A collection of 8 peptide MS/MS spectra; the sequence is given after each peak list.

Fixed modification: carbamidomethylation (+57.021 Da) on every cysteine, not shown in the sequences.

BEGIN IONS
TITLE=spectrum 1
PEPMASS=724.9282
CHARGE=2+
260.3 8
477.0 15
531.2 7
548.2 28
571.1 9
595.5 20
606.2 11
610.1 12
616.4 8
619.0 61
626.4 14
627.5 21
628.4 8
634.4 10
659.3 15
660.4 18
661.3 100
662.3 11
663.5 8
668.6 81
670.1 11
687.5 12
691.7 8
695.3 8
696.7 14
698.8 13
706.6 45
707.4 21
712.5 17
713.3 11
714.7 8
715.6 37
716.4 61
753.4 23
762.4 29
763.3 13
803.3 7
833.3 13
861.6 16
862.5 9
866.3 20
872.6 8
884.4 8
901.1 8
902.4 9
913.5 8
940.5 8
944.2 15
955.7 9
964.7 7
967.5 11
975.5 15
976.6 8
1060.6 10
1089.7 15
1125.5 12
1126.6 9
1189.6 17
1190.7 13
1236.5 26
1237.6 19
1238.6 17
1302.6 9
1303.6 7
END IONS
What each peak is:
y2	260.3
y5	616.4
y6	753.4
y7	866.3
y8	967.5
y10	1125.5
y12²⁺	668.6
b8	833.3
b10	1060.6
b11	1189.6
b11²⁺	595.5
b12	1302.6
p-H2O²⁺	715.6
y10 13C	1126.6
b11 13C	1190.7
b12 13C	1303.6
Peptide call: IPLGTTIHNIELK
P(correct): 99%
Close rivals: none close
Explained intensity: 26% | Bond coverage: 9 of 12 | Measured neutral mass: 1447.842 Da

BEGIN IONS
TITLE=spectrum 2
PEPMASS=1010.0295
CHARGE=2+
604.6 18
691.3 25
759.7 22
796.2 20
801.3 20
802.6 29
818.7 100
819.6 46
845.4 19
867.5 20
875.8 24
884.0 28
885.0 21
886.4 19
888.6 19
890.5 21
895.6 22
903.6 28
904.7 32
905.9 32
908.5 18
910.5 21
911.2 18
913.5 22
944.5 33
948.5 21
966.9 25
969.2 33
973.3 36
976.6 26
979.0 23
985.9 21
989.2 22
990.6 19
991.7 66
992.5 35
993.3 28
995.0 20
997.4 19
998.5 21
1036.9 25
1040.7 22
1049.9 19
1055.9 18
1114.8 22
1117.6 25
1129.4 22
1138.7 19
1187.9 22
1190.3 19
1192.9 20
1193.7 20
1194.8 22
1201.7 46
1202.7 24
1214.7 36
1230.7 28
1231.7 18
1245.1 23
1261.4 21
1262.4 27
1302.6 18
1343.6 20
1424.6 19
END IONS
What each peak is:
y7	691.3
y9	890.5
y11	1117.6
y12	1230.7
y13	1343.6
y12 13C	1231.7
Peptide call: AFEVTQILLNAQSSDGAVR
P(correct): 90%
Close rivals: none close
Explained intensity: 8% | Bond coverage: 5 of 18 | From protein: Importin N-terminal domain-containing protein (KP509_33G016000, A0A8T2QNN1) | Residues: 2-20 | Taxon: Ceratopteris richardii | Measured neutral mass: 2018.044 Da

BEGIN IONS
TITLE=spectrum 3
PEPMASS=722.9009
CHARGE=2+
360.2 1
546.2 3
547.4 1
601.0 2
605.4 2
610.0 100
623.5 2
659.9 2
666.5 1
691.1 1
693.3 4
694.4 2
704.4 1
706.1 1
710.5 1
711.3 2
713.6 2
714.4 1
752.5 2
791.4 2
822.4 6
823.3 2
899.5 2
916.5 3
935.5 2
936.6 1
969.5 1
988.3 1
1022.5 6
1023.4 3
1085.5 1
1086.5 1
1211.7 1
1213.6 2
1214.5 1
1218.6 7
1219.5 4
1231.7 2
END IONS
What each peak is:
y3	360.2
y4	546.2
y5	693.3
y6	822.4
y7	935.5
y8	1022.5
y10	1218.6
y10²⁺	610.0
b6	623.5
b8	899.5
b10	1213.6
y4 13C	547.4
y5 13C	694.4
y6 13C	823.3
y7 13C	936.6
y8 13C	1023.4
b10 13C	1214.5
y10 13C	1219.5
Peptide call: LLPVSIEFWQGR
P(correct): 99%
Close rivals: none close
Explained intensity: 83% | Bond coverage: 8 of 11 | From protein: NAD(P)H-hydrate epimerase (KP509_17G051300, A0A8T2SZD8) | Residues: 519-530 | Taxon: Ceratopteris richardii | Measured neutral mass: 1443.787 Da

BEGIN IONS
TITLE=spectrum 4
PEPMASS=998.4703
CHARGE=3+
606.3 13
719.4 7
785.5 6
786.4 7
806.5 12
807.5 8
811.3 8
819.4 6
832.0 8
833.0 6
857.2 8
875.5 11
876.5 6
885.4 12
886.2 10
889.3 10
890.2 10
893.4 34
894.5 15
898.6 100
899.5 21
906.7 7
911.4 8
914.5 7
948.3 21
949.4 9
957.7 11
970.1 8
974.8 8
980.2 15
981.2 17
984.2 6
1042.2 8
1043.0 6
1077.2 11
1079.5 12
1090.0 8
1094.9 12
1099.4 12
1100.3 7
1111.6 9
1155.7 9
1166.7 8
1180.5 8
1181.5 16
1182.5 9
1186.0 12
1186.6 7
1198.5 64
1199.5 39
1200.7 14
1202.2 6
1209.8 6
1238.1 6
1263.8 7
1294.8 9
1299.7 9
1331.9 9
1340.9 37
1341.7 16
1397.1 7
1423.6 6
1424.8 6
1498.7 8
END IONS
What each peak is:
y6	606.3
y7	719.4
y8	806.5
y9	893.4
y11	1079.5
y12	1166.7
y18²⁺	898.6
y19²⁺	948.3
y23²⁺	1155.7
y27²⁺	1340.9
b9	785.5
b12	1099.4
b13	1198.5
b19²⁺	914.5
b23²⁺	1094.9
b26²⁺	1238.1
y9-H2O	875.5
y27-H2O²⁺	1331.9
b13-H2O	1180.5
b13-NH3	1181.5
y8 13C	807.5
y9 13C	894.5
b12 13C	1100.3
b13-NH3 13C	1182.5
b13 13C	1199.5
Peptide call: GNAAPDSATGQEVPQFEGASSVSSLSSDLGK
P(correct): 99%
Close rivals: none close
Explained intensity: 57% | Bond coverage: 12 of 30 | From protein: Uncharacterized protein (KP509_14G028000, A0A8T2TBL3) | Residues: 137-167 | Taxon: Ceratopteris richardii | Measured neutral mass: 2992.389 Da

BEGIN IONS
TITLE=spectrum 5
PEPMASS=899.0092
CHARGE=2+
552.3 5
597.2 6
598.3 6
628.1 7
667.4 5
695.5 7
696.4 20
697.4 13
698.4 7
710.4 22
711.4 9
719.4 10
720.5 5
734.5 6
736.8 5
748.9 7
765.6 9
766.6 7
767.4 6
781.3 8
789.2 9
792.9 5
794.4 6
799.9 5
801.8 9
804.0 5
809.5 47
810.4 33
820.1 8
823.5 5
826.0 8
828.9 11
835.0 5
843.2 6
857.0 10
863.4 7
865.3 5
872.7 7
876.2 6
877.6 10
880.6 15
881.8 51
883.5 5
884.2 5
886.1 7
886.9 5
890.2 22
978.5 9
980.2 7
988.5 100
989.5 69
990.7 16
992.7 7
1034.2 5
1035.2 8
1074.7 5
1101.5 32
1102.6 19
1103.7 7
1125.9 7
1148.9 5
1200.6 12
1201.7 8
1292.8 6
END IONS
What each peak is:
y6	719.4
y9	988.5
y10	1101.5
y11	1200.6
y15²⁺	792.9
b7	696.4
b8	809.5
p-H2O²⁺	890.2
y6 13C	720.5
y9 13C	989.5
y10 13C	1102.6
y11 13C	1201.7
Peptide call: VIVVDAVLPTAVETNTR
P(correct): 90%
Close rivals: none close
Explained intensity: 43% | Bond coverage: 5 of 16 | From protein: Uncharacterized protein (KP509_03G046700, A0A8T2V6W6) | Residues: 301-317 | Taxon: Ceratopteris richardii | Measured neutral mass: 1796.004 Da

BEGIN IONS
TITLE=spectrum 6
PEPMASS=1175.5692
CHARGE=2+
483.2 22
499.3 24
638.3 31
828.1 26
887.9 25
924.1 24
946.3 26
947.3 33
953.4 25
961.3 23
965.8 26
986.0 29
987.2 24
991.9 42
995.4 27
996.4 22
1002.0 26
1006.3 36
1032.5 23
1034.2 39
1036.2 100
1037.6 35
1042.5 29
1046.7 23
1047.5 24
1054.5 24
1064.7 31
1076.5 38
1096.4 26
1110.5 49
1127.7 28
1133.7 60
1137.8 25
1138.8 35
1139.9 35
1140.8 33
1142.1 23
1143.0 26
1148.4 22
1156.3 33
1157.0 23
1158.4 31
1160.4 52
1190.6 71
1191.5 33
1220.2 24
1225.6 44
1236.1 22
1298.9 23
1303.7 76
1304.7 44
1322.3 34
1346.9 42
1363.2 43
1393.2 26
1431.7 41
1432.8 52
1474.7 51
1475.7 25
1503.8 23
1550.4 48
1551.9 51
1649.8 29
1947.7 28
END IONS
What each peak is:
y8	947.3
y9	1133.7
y10	1190.6
y11	1303.7
y13	1431.7
y15	1649.8
b11	1047.5
b12	1160.4
b19	1947.7
y4-H2O	499.3
y10 13C	1191.5
y11 13C	1304.7
Peptide call: TAAQAEEFAGALGWTLTDNEVR
P(correct): 90%
Close rivals: none close
Explained intensity: 24% | Bond coverage: 7 of 21 | From protein: NADP-dependent oxidoreductase domain-containing protein (KP509_06G005400, A0A8T2UI69) | Residues: 159-180 | Taxon: Ceratopteris richardii | Measured neutral mass: 2349.124 Da

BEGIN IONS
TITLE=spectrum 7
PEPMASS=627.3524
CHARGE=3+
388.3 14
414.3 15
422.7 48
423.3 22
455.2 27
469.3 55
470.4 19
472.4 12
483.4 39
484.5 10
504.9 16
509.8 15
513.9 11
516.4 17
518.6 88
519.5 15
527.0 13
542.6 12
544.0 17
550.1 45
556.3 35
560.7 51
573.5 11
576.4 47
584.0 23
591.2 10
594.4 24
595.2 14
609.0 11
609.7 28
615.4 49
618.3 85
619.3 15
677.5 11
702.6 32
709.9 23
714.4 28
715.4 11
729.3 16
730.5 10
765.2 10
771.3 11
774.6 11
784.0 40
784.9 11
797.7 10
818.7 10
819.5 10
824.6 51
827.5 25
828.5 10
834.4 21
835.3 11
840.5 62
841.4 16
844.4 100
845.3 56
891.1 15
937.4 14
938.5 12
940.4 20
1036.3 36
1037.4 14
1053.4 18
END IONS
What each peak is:
y4	388.3
y5	516.4
y6	615.4
y7	714.4
y8	827.5
y14²⁺	709.9
y16²⁺	824.6
y16³⁺	550.1
b9	940.4
b10	1053.4
b11²⁺	584.0
y7 13C	715.4
y8 13C	828.5
Peptide call: TMTQHNVGALLVVKPSGK
P(correct): 90%
Close rivals: none close
Explained intensity: 20% | Bond coverage: 8 of 17 | From protein: CBS domain-containing protein (KP509_04G044300, A0A8T2UWG9) | Residues: 84-101 | Taxon: Ceratopteris richardii | Measured neutral mass: 1879.035 Da

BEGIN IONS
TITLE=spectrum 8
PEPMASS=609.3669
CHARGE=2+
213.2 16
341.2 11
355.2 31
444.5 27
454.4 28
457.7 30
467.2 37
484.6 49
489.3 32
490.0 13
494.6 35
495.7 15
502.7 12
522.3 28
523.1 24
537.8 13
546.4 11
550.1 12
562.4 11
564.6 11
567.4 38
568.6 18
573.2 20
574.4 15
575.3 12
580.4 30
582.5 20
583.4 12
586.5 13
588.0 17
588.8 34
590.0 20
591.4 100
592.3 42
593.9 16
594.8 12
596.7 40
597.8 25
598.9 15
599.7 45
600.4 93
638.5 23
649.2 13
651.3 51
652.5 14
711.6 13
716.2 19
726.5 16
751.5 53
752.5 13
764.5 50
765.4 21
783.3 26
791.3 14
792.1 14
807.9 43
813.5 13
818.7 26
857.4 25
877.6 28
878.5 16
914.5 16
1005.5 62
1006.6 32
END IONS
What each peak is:
y3	467.2
y4	580.4
y5	651.3
y6	764.5
y7	877.6
y9	1005.5
b2	213.2
b4	341.2
b5	454.4
b6	567.4
b7	638.5
b8	751.5
b9	914.5
p-H2O²⁺	600.4
b6 13C	568.6
y5 13C	652.5
b8 13C	752.5
y6 13C	765.4
y7 13C	878.5
y9 13C	1006.6
Peptide call: LVGALIALYER
P(correct): 99%
Close rivals: none close
Explained intensity: 39% | Bond coverage: 7 of 10 | From protein: Glucose-6-phosphate isomerase (KP509_23G047400, A0A8T2S1V8) | Residues: 509-519 | Taxon: Ceratopteris richardii | Measured neutral mass: 1216.719 Da

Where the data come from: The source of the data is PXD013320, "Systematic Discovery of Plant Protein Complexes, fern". Sample species: Ceratopteris richardii. Proteolysis was carried out with trypsin. Analysis was carried out on Orbitrap Fusion. Expect fragment mass errors of up to 0.5 m/z.